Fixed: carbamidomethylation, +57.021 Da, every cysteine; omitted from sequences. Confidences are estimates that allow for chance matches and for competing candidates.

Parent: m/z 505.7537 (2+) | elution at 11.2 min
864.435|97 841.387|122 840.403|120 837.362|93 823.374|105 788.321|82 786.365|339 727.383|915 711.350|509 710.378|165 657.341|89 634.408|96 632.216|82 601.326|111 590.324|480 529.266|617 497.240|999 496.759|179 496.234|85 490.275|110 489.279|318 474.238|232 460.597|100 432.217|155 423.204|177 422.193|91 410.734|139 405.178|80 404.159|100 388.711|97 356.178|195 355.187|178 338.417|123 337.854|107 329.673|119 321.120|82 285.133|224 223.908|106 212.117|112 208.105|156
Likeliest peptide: not identified

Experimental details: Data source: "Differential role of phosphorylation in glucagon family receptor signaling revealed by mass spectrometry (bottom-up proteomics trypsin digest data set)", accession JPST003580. Organism: Homo sapiens. Sample conditions: strain: FreeStyle 293-F; material: cells; treatment: vehicle (DMSO); time: 10 min. Digestion of the proteins employed trypsin.